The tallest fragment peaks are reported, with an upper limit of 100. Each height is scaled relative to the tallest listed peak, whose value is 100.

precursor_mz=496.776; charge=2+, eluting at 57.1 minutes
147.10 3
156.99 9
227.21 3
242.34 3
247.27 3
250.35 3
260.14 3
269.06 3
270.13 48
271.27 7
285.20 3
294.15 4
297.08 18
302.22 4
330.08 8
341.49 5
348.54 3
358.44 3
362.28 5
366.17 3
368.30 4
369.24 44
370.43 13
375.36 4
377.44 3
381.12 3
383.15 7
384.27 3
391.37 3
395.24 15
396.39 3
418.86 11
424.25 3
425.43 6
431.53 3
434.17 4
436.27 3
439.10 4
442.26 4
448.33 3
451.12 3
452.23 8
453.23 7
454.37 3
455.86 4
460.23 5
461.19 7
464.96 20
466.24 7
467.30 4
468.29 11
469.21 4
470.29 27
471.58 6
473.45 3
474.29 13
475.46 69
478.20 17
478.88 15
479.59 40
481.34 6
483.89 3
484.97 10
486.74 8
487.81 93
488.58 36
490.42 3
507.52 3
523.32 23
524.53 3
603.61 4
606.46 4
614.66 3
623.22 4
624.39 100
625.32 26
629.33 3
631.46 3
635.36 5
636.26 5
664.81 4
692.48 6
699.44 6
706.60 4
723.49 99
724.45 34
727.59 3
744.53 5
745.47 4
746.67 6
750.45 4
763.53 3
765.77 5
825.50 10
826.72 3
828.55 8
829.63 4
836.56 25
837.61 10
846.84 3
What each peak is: y1+ (147.10); y2+ (294.15); y3+ (395.24); y3+ iso1 (396.39); prec-H2O++ (487.81); y5+ (623.22); b6+ (699.44)
Sequence: K(carb)VVLDTM(ox)K
Match probability: 35%
Neutral mass: 991.537 Da

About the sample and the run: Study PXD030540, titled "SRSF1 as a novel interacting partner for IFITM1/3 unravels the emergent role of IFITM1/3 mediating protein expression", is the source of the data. Taxonomy: Homo sapiens. Sample conditions: strain: SiHa; material: cell lysate streptavidin pull-down eluate; time: 24 h after transfection; extract: streptavidin affinity purification; silac mix: SBP-IFITM1 pull-down vs SBP-empty vector pull-down. Protease used: trypsin. Data were collected with CID fragmentation on LTQ Orbitrap Elite. Expect fragment mass errors of up to 0.5 m/z.